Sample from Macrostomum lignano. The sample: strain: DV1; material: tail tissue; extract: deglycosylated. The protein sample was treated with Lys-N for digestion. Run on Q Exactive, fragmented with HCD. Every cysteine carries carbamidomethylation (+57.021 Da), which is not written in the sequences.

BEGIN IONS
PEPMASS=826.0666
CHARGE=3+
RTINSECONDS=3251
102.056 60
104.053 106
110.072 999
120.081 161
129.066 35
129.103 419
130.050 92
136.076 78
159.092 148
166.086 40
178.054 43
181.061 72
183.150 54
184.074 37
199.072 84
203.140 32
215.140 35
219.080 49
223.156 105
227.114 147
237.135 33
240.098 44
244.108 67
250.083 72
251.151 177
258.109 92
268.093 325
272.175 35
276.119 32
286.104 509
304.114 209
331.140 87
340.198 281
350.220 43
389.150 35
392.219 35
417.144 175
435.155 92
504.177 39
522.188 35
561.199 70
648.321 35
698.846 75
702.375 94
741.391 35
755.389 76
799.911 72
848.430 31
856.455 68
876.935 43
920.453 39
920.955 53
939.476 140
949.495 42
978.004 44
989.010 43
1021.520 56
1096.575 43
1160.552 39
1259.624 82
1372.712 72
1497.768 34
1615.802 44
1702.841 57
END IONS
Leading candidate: (ac)-SSSMSGWLTSSNISGREDLVHIA
How sure: confident
Molecular formula: C104H166N30O38S
Calculated monoisotopic mass: 2475.1700 Da
Error: +3.2 ppm
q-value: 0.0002
Measured neutral mass: 2475.178 Da
Residues the ladder does not order: S10-I13, S14-V20, I22-A23
Fragment ions: imm(H) (110.072); b(3)-H2O (286.104); y(3) (340.198); b(3) (304.114); internal HI (251.151); b(4)-H2O (417.144); imm(W) (159.092); imm(M) (104.053); internal HI-CO (223.156); b(1) (130.050); b(4) (435.155); internal SGW (331.140); b(2)-H2O (199.072); y(15)^2 (799.911); b(6)-H2O (561.199); y(16)^2 (856.455); internal GW (244.108); a(1) (102.056); y(19)^2 (1021.520); internal SM (219.080); y(18)^2 (978.004); y(10) (1096.575); internal LVH (350.220); y(17)^2 (949.495); b(5)-H2O (504.177); internal LT (215.140); b(5) (522.188); y(14) (1497.768); internal VH (237.135); a(3) (276.119); y(2) (203.140)